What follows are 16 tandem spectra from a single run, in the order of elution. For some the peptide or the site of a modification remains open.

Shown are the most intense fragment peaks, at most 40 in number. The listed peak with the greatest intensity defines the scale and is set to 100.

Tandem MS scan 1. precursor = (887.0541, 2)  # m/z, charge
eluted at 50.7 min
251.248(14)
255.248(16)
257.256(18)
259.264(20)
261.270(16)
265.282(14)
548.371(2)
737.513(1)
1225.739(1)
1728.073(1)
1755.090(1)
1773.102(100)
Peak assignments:
| m/z | ion |
|---|---|
| 548.37 | y2 |
| 737.51 | b1 |
| 1225.74 | b7 |
| 1773.10 | precursor |
Candidate: (tmtpro)-K(tmtpro)ATGSATPK(tmtpro) - 90%
Matched intensity: 51% | Precursor neutral mass: 1772.094 Da

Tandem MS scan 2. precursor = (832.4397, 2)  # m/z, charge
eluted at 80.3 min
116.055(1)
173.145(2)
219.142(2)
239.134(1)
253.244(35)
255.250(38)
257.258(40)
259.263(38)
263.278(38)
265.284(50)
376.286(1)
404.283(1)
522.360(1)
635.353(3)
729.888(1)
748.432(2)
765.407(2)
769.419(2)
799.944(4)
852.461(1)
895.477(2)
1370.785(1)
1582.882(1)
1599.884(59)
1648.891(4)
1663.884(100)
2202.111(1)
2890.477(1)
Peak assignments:
| m/z | ion |
|---|---|
| 376.29 | a1 |
| 404.28 | b1 |
| 522.36 | y2 |
| 635.35 | b3 |
| 748.43 | b4 |
| 769.42 | y4 |
| 852.46 | y5-CH4SO |
| 895.48 | b5 |
| 1663.88 | precursor |
Candidate: (tmtpro)-VC(cam)ALM(ox)SC(cam)AK(tmtpro) - 90%
Matched intensity: 26% | From protein: aldose reductase (Akr1b1, G3HH30) | Location: 298-306 | Precursor neutral mass: 1662.865 Da

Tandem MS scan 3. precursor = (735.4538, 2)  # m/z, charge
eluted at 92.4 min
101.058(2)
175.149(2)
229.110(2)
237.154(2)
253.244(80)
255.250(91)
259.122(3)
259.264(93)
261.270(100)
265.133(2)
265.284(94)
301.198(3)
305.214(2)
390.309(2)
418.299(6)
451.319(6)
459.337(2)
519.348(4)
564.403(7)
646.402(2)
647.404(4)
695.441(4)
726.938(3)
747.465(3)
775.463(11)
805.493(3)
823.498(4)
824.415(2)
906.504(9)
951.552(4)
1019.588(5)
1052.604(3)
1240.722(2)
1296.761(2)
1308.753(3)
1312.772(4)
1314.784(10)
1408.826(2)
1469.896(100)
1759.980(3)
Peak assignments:
| m/z | ion |
|---|---|
| 305.21 | intact tag |
| 390.31 | a1 |
| 418.30 | b1 |
| 451.32 | y1 |
| 519.35 | b2 |
| 564.40 | y2 |
| 647.40 | b3 |
| 695.44 | y3 |
| 726.94 | precursor-NH3^2 |
| 747.47 | a4 |
| 775.46 | b4 |
| 805.49 | y4-H2O |
| 823.50 | y4 |
| 906.50 | b5 |
| 951.55 | y5 |
| 1019.59 | b6 |
| 1052.60 | y6 |
| 1469.90 | precursor |
Candidate: (tmtpro)-LTQQMIK(tmtpro) - 90%
Matched intensity: 26% | Precursor neutral mass: 1468.893 Da

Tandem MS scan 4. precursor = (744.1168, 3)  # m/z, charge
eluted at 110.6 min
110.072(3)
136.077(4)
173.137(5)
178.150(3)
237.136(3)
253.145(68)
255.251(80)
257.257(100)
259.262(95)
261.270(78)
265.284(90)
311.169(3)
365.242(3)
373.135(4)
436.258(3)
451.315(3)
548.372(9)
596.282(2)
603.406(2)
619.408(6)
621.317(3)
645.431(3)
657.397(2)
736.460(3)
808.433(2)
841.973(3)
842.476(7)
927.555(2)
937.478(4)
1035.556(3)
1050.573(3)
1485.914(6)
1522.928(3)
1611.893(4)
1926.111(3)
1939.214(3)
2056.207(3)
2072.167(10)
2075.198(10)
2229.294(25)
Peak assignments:
| m/z | ion |
|---|---|
| 436.26 | b1 |
| 451.32 | y1 |
| 548.37 | y2 |
| 596.28 | b2 |
| 619.41 | y3 |
| 808.43 | b4 |
| 841.97 | b9^2 |
| 937.48 | b5 |
| 1050.57 | b6 |
| 1611.89 | b8 |
Candidate: (tmtpro)-MC(cam)LVEIEK(tmtpro)APK(tmtpro) - 90%
Matched intensity: 6% | From protein: NADH-ubiquinone oxidoreductase 75 kDa subunit, mitochondrial (Ndufs1, G3HDL7) | Location: 77-87 | Precursor neutral mass: 2229.329 Da

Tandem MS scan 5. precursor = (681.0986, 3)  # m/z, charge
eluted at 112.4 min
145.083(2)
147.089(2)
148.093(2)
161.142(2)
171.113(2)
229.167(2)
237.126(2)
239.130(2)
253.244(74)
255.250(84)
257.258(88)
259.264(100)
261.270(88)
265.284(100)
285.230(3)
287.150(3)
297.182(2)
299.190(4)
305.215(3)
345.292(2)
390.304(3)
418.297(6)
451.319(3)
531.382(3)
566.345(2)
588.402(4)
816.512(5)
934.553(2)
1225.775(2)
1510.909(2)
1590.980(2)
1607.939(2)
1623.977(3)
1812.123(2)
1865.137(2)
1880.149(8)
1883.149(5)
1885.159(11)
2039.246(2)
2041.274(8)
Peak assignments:
| m/z | ion |
|---|---|
| 305.22 | intact tag |
| 390.30 | a1 |
| 418.30 | b1 |
| 451.32 | y1 |
| 531.38 | b2 |
| 566.35 | y2 |
| 588.40 | b3 |
| 816.51 | b5 |
| 1225.78 | y5 |
| 1510.91 | y8 |
| 1590.98 | b9 |
| 1623.98 | y9 |
| 2041.27 | precursor |
Candidate: (tmtpro)-IIGIDINK(tmtpro)DK(tmtpro) - 90%
Matched intensity: 7% | Precursor neutral mass: 2040.274 Da

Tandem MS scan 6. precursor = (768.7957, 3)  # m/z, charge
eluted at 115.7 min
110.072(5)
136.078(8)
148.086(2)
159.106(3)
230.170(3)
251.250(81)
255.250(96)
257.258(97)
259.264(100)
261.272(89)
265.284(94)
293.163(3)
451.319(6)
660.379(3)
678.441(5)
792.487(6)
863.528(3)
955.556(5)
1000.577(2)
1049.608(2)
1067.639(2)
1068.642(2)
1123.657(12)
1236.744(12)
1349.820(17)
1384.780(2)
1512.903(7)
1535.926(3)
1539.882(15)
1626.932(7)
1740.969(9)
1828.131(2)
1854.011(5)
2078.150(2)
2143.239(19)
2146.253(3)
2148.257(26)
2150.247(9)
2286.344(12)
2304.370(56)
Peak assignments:
| m/z | ion |
|---|---|
| 136.08 | Imm-Y |
| 451.32 | y1 |
| 678.44 | y3 |
| 792.49 | y4 |
| 955.56 | y5 |
| 1068.64 | y6 |
| 1123.66 | b5 |
| 1236.74 | b6 |
| 1349.82 | b7 |
| 1512.90 | b8 |
| 1626.93 | b9 |
| 1740.97 | b10 |
| 1828.13 | y10 |
| 2304.37 | precursor |
Candidate: (tmtpro)-GDK(tmtpro)VDILYNNIK(tmtpro) - 90%
Matched intensity: 19% | Precursor neutral mass: 2303.365 Da

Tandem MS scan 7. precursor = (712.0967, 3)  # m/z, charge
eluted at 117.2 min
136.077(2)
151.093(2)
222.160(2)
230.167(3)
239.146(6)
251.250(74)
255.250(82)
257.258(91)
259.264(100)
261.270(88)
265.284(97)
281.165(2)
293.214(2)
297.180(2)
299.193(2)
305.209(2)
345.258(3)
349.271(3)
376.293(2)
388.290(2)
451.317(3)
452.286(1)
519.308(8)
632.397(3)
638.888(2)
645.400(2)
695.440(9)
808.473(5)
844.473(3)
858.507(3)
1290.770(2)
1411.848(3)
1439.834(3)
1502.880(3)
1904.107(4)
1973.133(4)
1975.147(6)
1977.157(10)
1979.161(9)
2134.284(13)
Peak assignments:
| m/z | ion |
|---|---|
| 136.08 | Imm-Y |
| 376.29 | a1 |
| 451.32 | y1 |
| 519.31 | b2 |
| 632.40 | b3 |
| 638.89 | b6^2 |
| 695.44 | y3 |
| 808.47 | y8^2 |
| 844.47 | b5 |
| 858.51 | y4 |
| 1411.85 | a7 |
| 1439.83 | b7 |
| 1502.88 | y7 |
Candidate: (tmtpro)-VDLPDK(tmtpro)YPFK(tmtpro) - 90%
Matched intensity: 7% | From protein: Ubiquitin-conjugating enzyme E2 H (Ube2h, A0A8C2MWL1) | Location: 55-64 | Precursor neutral mass: 2133.268 Da

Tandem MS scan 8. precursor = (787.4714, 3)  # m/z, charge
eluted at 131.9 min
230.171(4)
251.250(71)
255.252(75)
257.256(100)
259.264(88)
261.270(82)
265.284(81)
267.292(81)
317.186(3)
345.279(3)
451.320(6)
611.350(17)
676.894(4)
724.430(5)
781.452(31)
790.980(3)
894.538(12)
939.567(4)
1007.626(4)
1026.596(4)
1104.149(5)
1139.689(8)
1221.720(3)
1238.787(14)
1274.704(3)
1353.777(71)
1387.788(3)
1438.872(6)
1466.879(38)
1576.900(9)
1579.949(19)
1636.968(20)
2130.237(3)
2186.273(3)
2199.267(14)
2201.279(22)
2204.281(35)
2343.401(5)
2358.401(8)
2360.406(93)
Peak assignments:
| m/z | ion |
|---|---|
| 451.32 | y1 |
| 611.35 | y2 |
| 724.43 | y3 |
| 781.45 | y4 |
| 894.54 | y5 |
| 939.57 | b3 |
| 1007.63 | y6 |
| 1026.60 | b4 |
| 1139.69 | b5 |
| 1221.72 | y8 |
| 1353.78 | b7 |
| 1438.87 | a8 |
| 1466.88 | b8 |
| 1579.95 | b9 |
| 1636.97 | b10 |
| 2360.41 | precursor |
Candidate: (tmtpro)-SK(tmtpro)DSLVDIIGIC(cam)K(tmtpro) - 99%
Matched intensity: 32% | Precursor neutral mass: 2359.392 Da

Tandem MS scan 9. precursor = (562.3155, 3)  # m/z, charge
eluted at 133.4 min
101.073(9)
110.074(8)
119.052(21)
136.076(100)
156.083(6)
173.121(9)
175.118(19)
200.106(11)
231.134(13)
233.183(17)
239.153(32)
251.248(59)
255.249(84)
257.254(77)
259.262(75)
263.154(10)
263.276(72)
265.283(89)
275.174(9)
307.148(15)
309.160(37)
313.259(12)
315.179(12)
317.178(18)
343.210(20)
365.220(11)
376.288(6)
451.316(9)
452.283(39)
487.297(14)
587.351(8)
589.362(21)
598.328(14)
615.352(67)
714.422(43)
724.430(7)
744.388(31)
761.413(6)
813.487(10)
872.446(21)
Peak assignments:
| m/z | ion |
|---|---|
| 136.08 | Imm-Y |
| 175.12 | y1 |
| 452.28 | b1 |
| 487.30 | y4 |
| 587.35 | a2 |
| 598.33 | y5-NH3 |
| 615.35 | b2 |
| 714.42 | y6 |
| 744.39 | b3 |
| 813.49 | y7 |
| 872.45 | b4 |
Candidate: (tmtpro)-FYEQVVQAIQR - 99%
Matched intensity: 32% | From protein: Protein pelota homolog (Pelo, G3HDZ6) | Location: 185-195 | Precursor neutral mass: 1683.925 Da

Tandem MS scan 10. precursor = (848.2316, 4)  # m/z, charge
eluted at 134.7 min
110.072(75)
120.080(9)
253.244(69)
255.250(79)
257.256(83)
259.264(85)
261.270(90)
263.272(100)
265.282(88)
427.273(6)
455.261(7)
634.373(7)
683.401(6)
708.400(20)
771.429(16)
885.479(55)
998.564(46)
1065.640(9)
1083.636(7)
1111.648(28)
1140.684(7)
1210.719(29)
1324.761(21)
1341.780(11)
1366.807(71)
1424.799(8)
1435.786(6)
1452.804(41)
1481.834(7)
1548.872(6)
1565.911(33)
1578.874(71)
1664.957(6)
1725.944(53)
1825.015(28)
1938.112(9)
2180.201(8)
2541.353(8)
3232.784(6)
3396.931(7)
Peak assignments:
| m/z | ion |
|---|---|
| 110.07 | Imm-H |
| 120.08 | Imm-F |
| 455.26 | int IVNQ |
| 634.37 | b3 |
| 708.40 | y3 |
| 771.43 | b4 |
| 885.48 | b5 |
| 998.56 | b6 |
| 1111.65 | b7 |
| 1140.68 | y4 |
| 1210.72 | b8 |
| 1324.76 | b9 |
| 1341.78 | b18^2 |
| 1366.81 | y6 |
| 1435.79 | b10-NH3 |
| 1452.80 | b10 |
| 1481.83 | y7 |
| 1548.87 | b11-NH3 |
| 1565.91 | b11 |
| 1578.87 | y8 |
| 1664.96 | b12 |
| 1725.94 | y9 |
| 1825.02 | y10 |
| 1938.11 | y11 |
| 2180.20 | y13 |
Candidate: (tmtpro)-IDTHNIIVNQLVFPDPEK(tmtpro)PC(cam)K(tmtpro) - 99%
Matched intensity: 51% | Precursor neutral mass: 3388.897 Da

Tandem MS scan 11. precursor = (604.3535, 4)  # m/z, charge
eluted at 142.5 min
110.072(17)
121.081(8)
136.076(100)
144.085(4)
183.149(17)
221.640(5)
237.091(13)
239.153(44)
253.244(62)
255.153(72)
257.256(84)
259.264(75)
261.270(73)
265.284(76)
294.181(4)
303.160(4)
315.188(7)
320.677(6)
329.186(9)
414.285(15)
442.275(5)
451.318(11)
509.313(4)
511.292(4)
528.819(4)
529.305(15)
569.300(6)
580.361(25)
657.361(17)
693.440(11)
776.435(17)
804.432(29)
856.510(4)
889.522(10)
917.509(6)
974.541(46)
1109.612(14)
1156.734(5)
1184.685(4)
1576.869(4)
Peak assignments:
| m/z | ion |
|---|---|
| 136.08 | Imm-Y |
| 451.32 | y1 |
| 509.31 | b2 |
| 528.82 | b4^2 |
| 1184.69 | b5 |
Candidate: (tmtpro)-GFK(tmtpro)DQIYDIFQK(tmtpro) - 90%
Matched intensity: 13% | Precursor neutral mass: 2413.385 Da
Apparently also in the isolation window: (tmtpro)-HSQFIGYPITLYLEK(tmtpro) [z=4] - b2 529.31, y2 580.36, b3 657.36, b4 804.43, y4 856.51, b6 974.54

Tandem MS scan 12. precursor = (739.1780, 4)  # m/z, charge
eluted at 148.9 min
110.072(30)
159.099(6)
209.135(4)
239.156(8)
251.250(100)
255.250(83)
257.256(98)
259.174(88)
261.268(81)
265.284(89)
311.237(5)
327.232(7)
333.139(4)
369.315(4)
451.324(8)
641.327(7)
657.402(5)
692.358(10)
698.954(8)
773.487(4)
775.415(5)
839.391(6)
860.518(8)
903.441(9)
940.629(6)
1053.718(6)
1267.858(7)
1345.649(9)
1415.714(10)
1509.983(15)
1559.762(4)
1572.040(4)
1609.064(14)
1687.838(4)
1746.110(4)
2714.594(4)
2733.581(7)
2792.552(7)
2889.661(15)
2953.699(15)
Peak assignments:
| m/z | ion |
|---|---|
| 110.07 | Imm-H |
| 451.32 | y1 |
| 692.36 | b4 |
| 698.95 | y7^2 |
| 839.39 | b5 |
| 940.63 | y3 |
| 1053.72 | y4 |
| 1267.86 | y6 |
| 1345.65 | b9 |
| 1509.98 | y8 |
| 1609.06 | y9 |
| 1746.11 | y10 |
| 2953.70 | precursor |
Candidate: (tmtpro)-GTNDM(ox)QLQHVIETLIGK(tmtpro)K(tmtpro) - 99%
Matched intensity: 17% | From protein: T-complex protein 1 subunit epsilon (Cct5, G3H7K5) | Location: 497-514 | Precursor neutral mass: 2952.683 Da

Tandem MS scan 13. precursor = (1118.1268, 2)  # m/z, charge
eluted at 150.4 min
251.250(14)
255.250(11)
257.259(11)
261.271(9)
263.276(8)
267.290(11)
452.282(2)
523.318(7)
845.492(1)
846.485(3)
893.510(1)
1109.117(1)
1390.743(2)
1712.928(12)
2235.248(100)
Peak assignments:
| m/z | ion |
|---|---|
| 452.28 | b1 |
| 523.32 | b2 |
| 1109.12 | precursor-H2O^2 |
| 1712.93 | y12 |
| 2235.25 | precursor |
Candidate: (tmtpro)-FAPPQPPEPWSFVK(tmtpro) - 60%
Precursor neutral mass: 2234.239 Da

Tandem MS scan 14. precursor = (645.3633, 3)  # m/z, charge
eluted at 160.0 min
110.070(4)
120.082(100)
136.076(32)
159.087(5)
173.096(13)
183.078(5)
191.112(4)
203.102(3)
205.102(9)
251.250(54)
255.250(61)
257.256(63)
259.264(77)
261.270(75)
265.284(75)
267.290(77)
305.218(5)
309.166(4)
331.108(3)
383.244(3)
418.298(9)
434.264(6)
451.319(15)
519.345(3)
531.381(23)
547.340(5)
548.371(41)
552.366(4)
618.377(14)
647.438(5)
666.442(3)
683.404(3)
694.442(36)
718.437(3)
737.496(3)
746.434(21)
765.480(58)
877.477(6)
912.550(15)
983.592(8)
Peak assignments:
| m/z | ion |
|---|---|
| 120.08 | Imm-F |
| 451.32 | y1 |
| 519.35 | a2 |
| 547.34 | b2 |
| 552.37 | y2 |
| 618.38 | b3 |
| 683.40 | y3 |
| 718.44 | a4 |
| 746.43 | b4 |
| 877.48 | b5 |
Candidate: (tmtpro)-EIAQMFLNMTK(tmtpro) - 99%
Matched intensity: 18% | Precursor neutral mass: 1933.068 Da
Apparently also in the isolation window: (tmtpro)-LLYAFAEATVPK(tmtpro) [z=3] - b2 531.38, y2 548.37, y3 647.44, b3 694.44, b4 765.48, b5 912.55, b6 983.59

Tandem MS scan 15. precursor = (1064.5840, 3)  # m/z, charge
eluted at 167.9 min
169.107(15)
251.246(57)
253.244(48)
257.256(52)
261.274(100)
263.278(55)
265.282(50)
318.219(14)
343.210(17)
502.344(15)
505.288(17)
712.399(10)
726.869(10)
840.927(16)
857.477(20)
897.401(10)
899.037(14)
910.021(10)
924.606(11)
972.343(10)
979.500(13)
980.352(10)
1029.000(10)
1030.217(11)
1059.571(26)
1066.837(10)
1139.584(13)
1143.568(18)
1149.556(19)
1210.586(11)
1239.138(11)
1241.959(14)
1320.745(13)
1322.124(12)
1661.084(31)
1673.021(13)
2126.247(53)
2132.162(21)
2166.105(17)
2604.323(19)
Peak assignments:
| m/z | ion |
|---|---|
| 910.02 | y14^2 |
| 1320.75 | y9 |
Candidate: (tmtpro)-MENILSGNPLLNLTGPSQPQANFK(tmtpro) - 60% / (tmtpro)-M(ox)LAWHVVRC(cam)RWGPLSVVLRPPGER - 10%
Different peptides fit this precursor.
Precursor neutral mass: 3190.730 Da

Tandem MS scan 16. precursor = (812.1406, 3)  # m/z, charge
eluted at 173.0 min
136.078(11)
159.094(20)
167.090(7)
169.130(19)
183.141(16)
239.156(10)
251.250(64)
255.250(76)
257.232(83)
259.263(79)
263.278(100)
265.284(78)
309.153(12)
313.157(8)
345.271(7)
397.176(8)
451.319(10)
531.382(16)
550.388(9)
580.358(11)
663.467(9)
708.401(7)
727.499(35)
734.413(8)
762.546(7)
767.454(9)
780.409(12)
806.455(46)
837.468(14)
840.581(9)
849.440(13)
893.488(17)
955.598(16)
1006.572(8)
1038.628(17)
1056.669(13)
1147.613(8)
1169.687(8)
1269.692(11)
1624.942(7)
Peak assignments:
| m/z | ion |
|---|---|
| 451.32 | y1 |
| 531.38 | b2 |
| 580.36 | y2 |
| 727.50 | b4 |
| 806.46 | y4 |
| 840.58 | b5 |
| 893.49 | y5 |
| 955.60 | b6 |
| 1006.57 | y6 |
| 1056.67 | b7 |
| 1169.69 | b8-H2O |
Candidate: (tmtpro)-LLPVIDTMLQLSPEEK(tmtpro) - 99%
Matched intensity: 20% | From protein: GRIP and coiled-coil domain-containing protein 2 (Gcc2, A0A8C2MZJ5) | Location: 1643-1658 | Precursor neutral mass: 2433.400 Da

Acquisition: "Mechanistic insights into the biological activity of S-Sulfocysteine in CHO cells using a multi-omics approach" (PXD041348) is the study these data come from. The sample under study is from Cricetulus griseus. The digesting enzyme was trypsin. These spectra were measured on timsTOF Pro.